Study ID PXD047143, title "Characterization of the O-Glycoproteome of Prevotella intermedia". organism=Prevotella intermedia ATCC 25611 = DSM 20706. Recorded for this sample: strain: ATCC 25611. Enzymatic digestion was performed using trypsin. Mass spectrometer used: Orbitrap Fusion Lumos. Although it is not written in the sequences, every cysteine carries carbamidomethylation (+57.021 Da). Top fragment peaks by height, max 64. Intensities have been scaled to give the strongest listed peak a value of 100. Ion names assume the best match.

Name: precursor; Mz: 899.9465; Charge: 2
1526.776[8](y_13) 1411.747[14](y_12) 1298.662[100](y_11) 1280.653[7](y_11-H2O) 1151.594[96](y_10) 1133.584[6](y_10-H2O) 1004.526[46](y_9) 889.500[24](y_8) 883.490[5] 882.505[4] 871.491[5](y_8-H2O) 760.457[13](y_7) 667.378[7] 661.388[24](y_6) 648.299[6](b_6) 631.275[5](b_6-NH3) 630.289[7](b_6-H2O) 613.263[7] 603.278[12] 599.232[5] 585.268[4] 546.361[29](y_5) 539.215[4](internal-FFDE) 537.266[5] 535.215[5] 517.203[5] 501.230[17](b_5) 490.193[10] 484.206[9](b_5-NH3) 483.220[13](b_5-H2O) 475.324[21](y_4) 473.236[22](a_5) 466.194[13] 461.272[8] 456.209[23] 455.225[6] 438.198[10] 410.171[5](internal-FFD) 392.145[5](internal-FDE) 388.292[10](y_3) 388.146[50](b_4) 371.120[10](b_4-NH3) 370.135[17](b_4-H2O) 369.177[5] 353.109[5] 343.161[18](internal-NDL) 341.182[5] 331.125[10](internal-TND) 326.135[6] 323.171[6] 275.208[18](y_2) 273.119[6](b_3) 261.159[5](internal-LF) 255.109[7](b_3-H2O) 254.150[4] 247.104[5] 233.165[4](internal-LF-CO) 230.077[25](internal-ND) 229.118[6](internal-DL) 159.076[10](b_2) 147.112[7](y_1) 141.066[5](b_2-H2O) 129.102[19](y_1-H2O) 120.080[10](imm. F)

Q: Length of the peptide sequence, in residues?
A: It has 16 residues.

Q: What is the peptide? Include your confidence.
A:
1. GTNDLFFDEVDASIKK: confident, 99%

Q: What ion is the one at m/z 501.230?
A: The ion at m/z 501.230 is b_5, corresponding to the first 5 residues (GTNDL), charge 1+.

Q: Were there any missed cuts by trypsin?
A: Count: 1. Location: after K15.

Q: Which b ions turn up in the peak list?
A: b2, b3, b4, b5 and b6.